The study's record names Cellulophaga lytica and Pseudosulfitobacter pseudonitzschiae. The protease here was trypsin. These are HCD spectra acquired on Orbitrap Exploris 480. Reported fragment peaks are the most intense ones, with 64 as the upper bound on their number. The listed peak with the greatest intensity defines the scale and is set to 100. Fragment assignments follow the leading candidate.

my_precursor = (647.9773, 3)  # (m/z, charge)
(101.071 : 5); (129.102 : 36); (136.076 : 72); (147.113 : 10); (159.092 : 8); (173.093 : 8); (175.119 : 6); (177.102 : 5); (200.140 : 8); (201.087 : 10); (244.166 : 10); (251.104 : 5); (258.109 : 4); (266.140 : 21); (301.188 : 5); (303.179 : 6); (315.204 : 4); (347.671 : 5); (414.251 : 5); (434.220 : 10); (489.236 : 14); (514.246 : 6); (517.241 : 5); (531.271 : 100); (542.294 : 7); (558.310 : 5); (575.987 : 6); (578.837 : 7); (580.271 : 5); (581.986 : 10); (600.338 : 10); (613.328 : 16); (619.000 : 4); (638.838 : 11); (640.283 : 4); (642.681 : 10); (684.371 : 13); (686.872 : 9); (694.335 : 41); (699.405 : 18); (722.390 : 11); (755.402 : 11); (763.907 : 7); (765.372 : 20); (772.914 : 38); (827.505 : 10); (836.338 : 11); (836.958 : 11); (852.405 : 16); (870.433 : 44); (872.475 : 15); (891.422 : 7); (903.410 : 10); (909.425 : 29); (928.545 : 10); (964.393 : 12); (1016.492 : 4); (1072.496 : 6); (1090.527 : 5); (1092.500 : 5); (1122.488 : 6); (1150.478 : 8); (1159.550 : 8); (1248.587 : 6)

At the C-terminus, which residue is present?
R = arginine.

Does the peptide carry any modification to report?
No modifications to list.

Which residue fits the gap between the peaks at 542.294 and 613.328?
For a gap of 71.034, the match is alanine (A), with residue mass 71.037.

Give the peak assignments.
mz,ion
175.119,y1 +R
303.179,y3 +GA
434.220,y4 +M
531.271,y5 +P
266.140,y5++
694.335,y6 +Y
347.671,y6++
765.372,y7 +A
852.405,y8 +S
909.425,y9 +G
1072.496,y10 +Y
542.294,b5
613.328,b6 +A
684.371,b7 +A
755.402,b8 +A
870.433,b9 +D
1090.527,b11 +YG
1248.587,b13 +SA
514.246,y5-NH3
891.422,y9-H2O
1159.550,b12-H2O
580.271,b12-H2O++
315.204,a3
258.109,AAD internal
101.071,immonium Q
136.076,immonium Y

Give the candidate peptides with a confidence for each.
KVDAQAAADYGSAYPMGAR, probability 0.99
Probably co-isolated: AEAKTATDDLTKVEGIGPK [z=3] - y1 147.113, b2 201.087, y2 244.166, y3 301.188, y6 600.338, y7 699.405, y8 827.505, b9 903.410, y9 928.545, b10 1016.492